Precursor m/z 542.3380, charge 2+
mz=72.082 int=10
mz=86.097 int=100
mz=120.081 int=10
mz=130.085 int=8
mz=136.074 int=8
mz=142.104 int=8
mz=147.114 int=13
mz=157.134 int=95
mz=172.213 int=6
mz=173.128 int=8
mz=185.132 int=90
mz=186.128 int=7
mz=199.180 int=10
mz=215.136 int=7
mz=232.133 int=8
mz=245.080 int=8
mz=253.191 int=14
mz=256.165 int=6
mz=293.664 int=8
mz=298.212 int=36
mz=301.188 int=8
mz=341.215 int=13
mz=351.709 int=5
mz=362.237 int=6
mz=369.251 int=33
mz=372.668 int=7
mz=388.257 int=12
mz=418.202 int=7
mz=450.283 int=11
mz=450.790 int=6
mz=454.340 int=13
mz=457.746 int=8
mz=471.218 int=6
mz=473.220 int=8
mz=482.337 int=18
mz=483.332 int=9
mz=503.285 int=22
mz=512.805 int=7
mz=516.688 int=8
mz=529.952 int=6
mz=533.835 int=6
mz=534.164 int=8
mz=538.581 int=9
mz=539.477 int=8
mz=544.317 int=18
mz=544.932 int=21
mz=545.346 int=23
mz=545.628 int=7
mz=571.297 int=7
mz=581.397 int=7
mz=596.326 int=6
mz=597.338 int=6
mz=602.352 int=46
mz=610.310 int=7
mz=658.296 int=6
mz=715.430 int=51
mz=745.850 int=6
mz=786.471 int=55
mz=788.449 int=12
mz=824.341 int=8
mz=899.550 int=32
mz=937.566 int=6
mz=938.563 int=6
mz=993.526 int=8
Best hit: ALLALVDQLK [secure]
Calculated mass: 1082.6699 Da
Mass error: -7.8 ppm
Cleavages seen: 7 of 9
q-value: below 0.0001
Source protein: Alanine--tRNA ligase (alaS, Q88EI8)
Identified fragments: {"72.08": "immonium V", "86.10": "immonium L/I", "130.09": "y1-NH3", "147.11": "y1", "157.13": "a2", "185.13": "b2", "298.21": "b3", "369.25": "b4", "388.26": "y3", "450.28": "y8++", "454.34": "a5", "482.34": "b5", "503.29": "y4", "533.84": "parent-NH3++", "581.40": "b6", "602.35": "y5", "715.43": "y6", "786.47": "y7", "899.55": "y8", "937.57": "b9", "938.56": "b9 13C"}

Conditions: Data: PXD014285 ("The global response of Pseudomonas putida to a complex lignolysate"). The sample analysed here came from Pseudomonas putida KT2440. The digestion used trypsin. The spectra were recorded on 6550 iFunnel Q-TOF LC/MS.